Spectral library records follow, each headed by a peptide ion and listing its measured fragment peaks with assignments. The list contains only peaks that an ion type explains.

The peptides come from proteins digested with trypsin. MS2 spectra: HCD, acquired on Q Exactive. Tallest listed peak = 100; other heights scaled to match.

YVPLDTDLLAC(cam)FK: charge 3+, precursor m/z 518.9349
120.081 [51] [immonium F]
129.102 [22] [y1-H2O+]
136.076 [81] [immonium Y]
147.113 [15] [y1+]
157.133 [14] [int. LA-CO]
183.149 [36] [int. PL-CO]
185.129 [8] [int. LA]
211.144 [25] [int. PL]
232.075 [11] [int. AC(cam)]
235.144 [84] [a2+]
263.138 [21] [b2+]
294.181 [24] [y2+]
326.171 [35] [int. PLD]
345.160 [9] [int. LAC(cam)]
427.217 [8] [int. PLDT]
454.211 [23] [y3+]
525.248 [100] [y4+]
542.245 [74] [int. PLDTD]
638.333 [61] [y5+]
646.833 [10] [y11++]
655.328 [12] [int. PLDTDL]
866.451 [9] [y7+]
1082.519 [17] [y9+]
1195.600 [8] [y10+]
Probability: 99%

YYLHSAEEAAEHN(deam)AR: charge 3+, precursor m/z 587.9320
136.076 [100] [immonium Y]
175.119 [56] [y1+]
246.156 [89] [y2+]
249.624 [26] [y4++]
299.139 [74] [a2+]
327.133 [44] [b2+]
361.184 [31] [y3+]
441.528 [24] [y12+++]
498.241 [35] [y4+]
593.258 [30] [y11++]
661.789 [44] [y12++]
698.318 [27] [y6+]
Probability: 99%